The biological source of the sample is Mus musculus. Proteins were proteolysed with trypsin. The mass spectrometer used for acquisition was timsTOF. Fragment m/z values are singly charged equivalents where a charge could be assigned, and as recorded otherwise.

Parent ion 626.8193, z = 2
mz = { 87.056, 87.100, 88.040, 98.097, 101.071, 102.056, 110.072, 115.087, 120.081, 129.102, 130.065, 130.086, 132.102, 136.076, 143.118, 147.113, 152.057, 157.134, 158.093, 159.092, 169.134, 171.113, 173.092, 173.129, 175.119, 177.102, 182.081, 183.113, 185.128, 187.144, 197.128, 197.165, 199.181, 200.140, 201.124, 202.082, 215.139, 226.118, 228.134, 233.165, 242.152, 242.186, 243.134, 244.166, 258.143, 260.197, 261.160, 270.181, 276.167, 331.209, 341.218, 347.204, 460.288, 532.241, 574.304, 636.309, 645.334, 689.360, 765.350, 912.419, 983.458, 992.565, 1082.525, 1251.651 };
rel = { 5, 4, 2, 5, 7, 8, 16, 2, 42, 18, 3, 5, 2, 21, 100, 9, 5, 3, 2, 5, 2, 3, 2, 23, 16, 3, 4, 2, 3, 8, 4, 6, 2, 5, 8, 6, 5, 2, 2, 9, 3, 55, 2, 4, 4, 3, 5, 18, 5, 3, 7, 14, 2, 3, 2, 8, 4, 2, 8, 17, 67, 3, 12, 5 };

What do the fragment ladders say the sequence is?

For precursor m/z 626.8193 and charge 2+: neutral mass 1251.624 Da.

y fragments, read from the C-terminus, starting with one water and one proton (19.018):
y1 175.119: +156.101 = R
y(n) 636.309: +461.190 = a stretch of undetermined residues
y(n) 765.350: +129.041 = E
y(n) 912.419: +147.069 = F
y(n) 983.458: +71.039 = A
y(n) 1082.525: +99.067 = V
The whole peptide (MH+) lies 170.11 above the last y ion, matching L/I with the terminal +57.02

From the N-terminus, the b series, with one proton (1.007) as its origin:
b1 171.113: +170.106 = L/I with the terminal +57.02
b2 270.181: +99.068 = V
b3 341.218: +71.037 = A

Reading, N- to C-terminus: (cam)-LVAFE<461.190>R (unresolved stretches are given as masses). Read L as L or I.

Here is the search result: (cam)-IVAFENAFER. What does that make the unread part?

461.190: NAFE, 461.191 by calculation
Peptide mass: 1251.625 Da (calculated).

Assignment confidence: 85%
Labelled peaks:
- y1, 175.119
- y5, 636.309
- y6, 765.350
- y7, 912.419
- y8, 983.458
- y9, 1082.525
- b1, 171.113
- b2, 270.181
- b3, 341.218
- y1-NH3, 158.093
- a1, 143.118
- a2, 242.186
- Imm-N, 87.056
- Imm-E, 102.056
- Imm-F, 120.081